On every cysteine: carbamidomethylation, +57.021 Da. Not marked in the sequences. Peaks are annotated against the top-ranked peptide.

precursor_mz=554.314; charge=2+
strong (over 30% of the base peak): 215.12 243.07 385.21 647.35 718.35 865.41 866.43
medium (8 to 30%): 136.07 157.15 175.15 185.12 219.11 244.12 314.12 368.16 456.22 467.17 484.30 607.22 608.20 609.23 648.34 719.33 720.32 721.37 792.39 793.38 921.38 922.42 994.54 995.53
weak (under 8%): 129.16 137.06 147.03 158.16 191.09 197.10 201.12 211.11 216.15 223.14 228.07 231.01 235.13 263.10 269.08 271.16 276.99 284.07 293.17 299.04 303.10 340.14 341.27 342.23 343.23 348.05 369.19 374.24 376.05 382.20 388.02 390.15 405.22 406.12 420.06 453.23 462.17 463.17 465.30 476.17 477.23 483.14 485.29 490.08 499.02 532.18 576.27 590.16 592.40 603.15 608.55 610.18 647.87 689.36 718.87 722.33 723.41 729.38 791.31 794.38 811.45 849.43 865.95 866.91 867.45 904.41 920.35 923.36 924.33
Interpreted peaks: {"y1 +R": 175.15, "y3 +PI": 385.21, "y4 +V": 484.30, "y5 +Y": 647.35, "y6 +A": 718.35, "y7 +F": 865.41, "y8 +E": 994.54, "b2 +LE": 243.07, "b3 +F": 390.15, "y1-H2O": 157.15, "y2-NH3": 271.16, "y3-NH3": 368.16, "a2": 215.12, "a7": 792.39, "imm(Y)": 136.07, "y3-NH3 13C": 369.19, "y4 13C": 485.29, "y8 13C": 995.53}
Suggested sequence: LEFAYVPIR
Match probability: 99%
PTMs: none | Molecular formula: C54H82N12O13 | Calculated mass: 1106.6124 Da | Bonds covered: 7 of 8 | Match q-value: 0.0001 | Protein's organism: Trichodesmium erythraeum | Observed mass: 1106.613 Da | Order taken from the database: P7-I8

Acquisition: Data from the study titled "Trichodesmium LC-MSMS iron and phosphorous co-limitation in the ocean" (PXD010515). The biological material was derived from Trichodesmium erythraeum IMS101. The sample: strain: IMS101. Digestion was done with trypsin. The data come from Orbitrap Fusion. MS2 resolution: low (0.5 m/z tolerance).